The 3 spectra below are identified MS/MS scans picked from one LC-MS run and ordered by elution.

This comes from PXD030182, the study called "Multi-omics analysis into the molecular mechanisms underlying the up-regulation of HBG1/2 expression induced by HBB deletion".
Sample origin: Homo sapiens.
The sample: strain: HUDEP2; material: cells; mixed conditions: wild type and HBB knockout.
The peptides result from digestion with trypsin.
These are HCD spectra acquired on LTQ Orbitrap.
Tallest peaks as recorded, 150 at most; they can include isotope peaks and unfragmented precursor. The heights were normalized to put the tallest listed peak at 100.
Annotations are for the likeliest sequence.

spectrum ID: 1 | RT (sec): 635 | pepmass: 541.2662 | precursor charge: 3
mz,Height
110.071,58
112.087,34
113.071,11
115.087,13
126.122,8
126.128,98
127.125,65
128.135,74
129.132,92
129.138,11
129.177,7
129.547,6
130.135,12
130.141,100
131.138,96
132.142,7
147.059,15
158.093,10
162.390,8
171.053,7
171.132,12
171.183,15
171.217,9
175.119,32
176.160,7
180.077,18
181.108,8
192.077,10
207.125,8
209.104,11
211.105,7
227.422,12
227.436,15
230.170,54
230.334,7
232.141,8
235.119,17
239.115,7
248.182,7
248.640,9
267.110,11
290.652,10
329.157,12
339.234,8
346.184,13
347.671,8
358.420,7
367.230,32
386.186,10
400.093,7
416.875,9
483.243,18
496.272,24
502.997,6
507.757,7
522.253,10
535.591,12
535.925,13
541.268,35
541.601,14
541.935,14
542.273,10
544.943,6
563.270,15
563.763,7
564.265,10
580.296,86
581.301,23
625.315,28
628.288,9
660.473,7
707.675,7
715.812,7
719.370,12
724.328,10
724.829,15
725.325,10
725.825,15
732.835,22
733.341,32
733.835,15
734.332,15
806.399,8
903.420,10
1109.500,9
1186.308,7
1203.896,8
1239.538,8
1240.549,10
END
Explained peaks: 175.119 [y1 +R], 232.141 [y2 +G], 346.184 [y3 +N], 483.243 [y4 +H], 580.296 [y5 +P], 290.652 [y5^2], 563.763 [y9^2], 628.288 [y10^2 +E], 367.230 [b1 +[+229.1629]-H], 496.272 [b2 +E], 248.640 [b2^2], 625.315 [b3 +E], 158.093 [y1-NH3], 329.157 [y3-NH3], 563.270 [y5-NH3], 719.370 [y6-NH3], 806.399 [y7-NH3], 1109.500 [y9-NH3], 339.234 [a1], 535.591 [prec-NH3^3], 541.268 [prec^3], 207.125 [int(PH-CO)], 235.119 [int(PH)], 110.071 [immonium H], 112.087 [immonium R-NH3], 230.170 [cleaved tag], 126.122 [tag reporter], 126.128 [tag reporter], 127.125 [tag reporter], 128.135 [tag reporter], 129.132 [tag reporter], 129.138 [tag reporter], 130.135 [tag reporter], 130.141 [tag reporter], 131.138 [tag reporter], 132.142 [tag reporter 13C], 535.925 [prec-NH3^3 13C], 541.601 [prec^3 13C], 541.935 [prec^3 13C2], 542.273 [prec^3 13C3], 581.301 [y5 13C]
Best match: [+229.1629]-HEEC[+71.0371]SRPHNGR (0.90)

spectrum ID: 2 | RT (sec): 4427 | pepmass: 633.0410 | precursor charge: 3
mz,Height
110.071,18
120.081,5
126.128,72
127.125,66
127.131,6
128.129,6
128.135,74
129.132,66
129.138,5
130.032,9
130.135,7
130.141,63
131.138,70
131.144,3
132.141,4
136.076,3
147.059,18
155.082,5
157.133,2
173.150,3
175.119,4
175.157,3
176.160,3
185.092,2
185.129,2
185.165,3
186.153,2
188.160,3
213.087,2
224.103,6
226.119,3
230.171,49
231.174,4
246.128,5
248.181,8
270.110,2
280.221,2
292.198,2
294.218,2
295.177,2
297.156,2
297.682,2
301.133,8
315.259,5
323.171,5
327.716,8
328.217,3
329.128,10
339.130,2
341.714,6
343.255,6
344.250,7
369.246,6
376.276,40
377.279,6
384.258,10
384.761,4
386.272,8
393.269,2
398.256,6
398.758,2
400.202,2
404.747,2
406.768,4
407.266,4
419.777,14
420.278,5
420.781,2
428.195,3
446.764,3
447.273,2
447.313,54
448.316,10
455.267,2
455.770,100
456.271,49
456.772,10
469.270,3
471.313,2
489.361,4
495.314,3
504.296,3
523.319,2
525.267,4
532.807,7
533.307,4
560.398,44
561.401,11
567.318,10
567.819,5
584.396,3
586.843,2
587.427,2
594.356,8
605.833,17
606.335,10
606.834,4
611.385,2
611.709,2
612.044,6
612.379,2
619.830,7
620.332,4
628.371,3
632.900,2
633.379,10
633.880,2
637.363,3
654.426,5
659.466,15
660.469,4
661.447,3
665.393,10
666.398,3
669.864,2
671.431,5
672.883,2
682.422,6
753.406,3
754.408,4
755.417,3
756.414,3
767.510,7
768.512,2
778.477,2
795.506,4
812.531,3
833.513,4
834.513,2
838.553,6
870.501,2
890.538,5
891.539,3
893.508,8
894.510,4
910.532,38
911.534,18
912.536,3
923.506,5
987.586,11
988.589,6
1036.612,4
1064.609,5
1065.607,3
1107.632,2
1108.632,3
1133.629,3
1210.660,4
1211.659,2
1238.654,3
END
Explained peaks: 376.276 [y1 +K[+229.1629]], 447.313 [y2 +A], 560.398 [y3 +L], 659.466 [y4 +V], 833.513 [y5 +C[+71.0371]], 890.538 [y6 +G], 987.586 [y7 +P], 386.272 [b1 +[+229.1629]-R], 611.385 [b4 +PGA], 682.422 [b5 +A], 341.714 [b5^2], 795.506 [b6 +L], 398.256 [b6^2], 910.532 [b7 +D], 455.770 [b7^2], 504.296 [b8^2 +P], 1064.609 [b9 +G], 532.807 [b9^2], 1238.654 [b10 +C[+71.0371]], 619.830 [b10^2], 523.319 [b3-NH3], 594.356 [b4-NH3], 297.682 [b4-NH3^2], 665.393 [b5-NH3], 778.477 [b6-NH3], 893.508 [b7-NH3], 446.764 [b7-H2O^2], 654.426 [a5], 767.510 [a6], 1036.612 [a9], 1210.660 [a10], 155.082 [int(PG)], 157.133 [int(AL-CO)], 185.092 [int(DP-CO)], 185.129 [int(AL)], 213.087 [int(DP)], 226.119 [int(PGA)], 270.110 [int(DPG)], 297.156 [int(PGAA)], 329.128 [int(PGC[+71.0371])], 428.195 [int(PGC[+71.0371]V)], 525.267 [int(PGAALD)], 230.171 [cleaved tag], 126.128 [tag reporter], 127.125 [tag reporter], 127.131 [tag reporter], 128.129 [tag reporter], 128.135 [tag reporter], 129.132 [tag reporter], 129.138 [tag reporter], 130.135 [tag reporter], 130.141 [tag reporter], 131.138 [tag reporter], 131.144 [tag reporter], 132.141 [tag reporter 13C], 231.174 [cleaved tag 13C], 377.279 [y1 13C], 398.758 [b6^2 13C], 448.316 [y2 13C], 456.271 [b7^2 13C], 456.772 [b7^2 13C2], 533.307 [b9^2 13C], 561.401 [y3 13C], 620.332 [b10^2 13C], 660.469 [y4 13C], 666.398 [b5-NH3 13C], 768.512 [a6 13C], 834.513 [y5 13C], 891.539 [y6 13C], 894.510 [b7-NH3 13C], 911.534 [b7 13C], 912.536 [b7 13C2], 988.589 [y7 13C], 1065.607 [b9 13C], 1211.659 [a10 13C]
Best match: [+229.1629]-RPGAALDPGC[+71.0371]VLAK[+229.1629] (0.90)

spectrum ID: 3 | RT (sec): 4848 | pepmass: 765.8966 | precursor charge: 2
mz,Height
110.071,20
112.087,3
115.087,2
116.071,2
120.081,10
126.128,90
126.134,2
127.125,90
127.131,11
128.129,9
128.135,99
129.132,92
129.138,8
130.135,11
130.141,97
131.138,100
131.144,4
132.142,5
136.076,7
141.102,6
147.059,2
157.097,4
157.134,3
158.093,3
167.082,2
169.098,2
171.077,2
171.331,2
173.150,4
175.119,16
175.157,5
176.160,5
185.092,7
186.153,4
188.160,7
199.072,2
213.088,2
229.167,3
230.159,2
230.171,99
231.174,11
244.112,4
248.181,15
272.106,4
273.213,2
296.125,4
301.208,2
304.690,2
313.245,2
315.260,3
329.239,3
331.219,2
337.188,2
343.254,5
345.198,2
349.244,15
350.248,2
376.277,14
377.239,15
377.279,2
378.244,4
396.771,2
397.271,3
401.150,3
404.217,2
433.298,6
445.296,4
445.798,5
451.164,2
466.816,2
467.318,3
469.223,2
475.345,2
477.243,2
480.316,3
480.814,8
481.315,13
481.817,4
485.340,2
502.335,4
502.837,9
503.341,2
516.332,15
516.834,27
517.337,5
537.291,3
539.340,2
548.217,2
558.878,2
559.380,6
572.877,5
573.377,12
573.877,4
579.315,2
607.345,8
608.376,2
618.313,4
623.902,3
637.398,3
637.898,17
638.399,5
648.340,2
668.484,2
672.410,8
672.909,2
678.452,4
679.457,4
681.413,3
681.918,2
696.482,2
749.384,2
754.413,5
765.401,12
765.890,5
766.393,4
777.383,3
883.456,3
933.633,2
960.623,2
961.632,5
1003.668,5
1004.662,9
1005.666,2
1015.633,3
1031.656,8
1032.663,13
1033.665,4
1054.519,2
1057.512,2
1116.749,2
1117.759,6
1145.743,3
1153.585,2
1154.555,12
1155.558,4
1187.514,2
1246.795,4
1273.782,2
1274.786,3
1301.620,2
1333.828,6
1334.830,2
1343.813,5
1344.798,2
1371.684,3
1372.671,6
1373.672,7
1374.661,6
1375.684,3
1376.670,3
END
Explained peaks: 376.277 [y1 +K[+229.1629]], 433.298 [y2 +G], 607.345 [y3 +C[+71.0371]], 754.413 [y4 +F], 883.456 [y5 +E], 1057.512 [y6 +C[+71.0371]], 1154.555 [y7 +P], 377.239 [b1 +[+229.1629]-F], 648.340 [b3 +PC[+71.0371]], 777.383 [b4 +E], 349.244 [a1], 749.384 [a4], 120.081 [immonium F], 230.171 [cleaved tag], 126.128 [tag reporter], 126.134 [tag reporter], 127.125 [tag reporter], 127.131 [tag reporter], 128.129 [tag reporter], 128.135 [tag reporter], 129.132 [tag reporter], 129.138 [tag reporter], 130.135 [tag reporter], 130.141 [tag reporter], 131.138 [tag reporter], 131.144 [tag reporter], 132.142 [tag reporter 13C], 231.174 [cleaved tag 13C], 350.248 [a1 13C], 377.279 [y1 13C], 378.244 [b1 13C], 1155.558 [y7 13C]
Best match: [+229.1629]-FPC[+71.0371]EFC[+71.0371]GK[+229.1629] (0.90)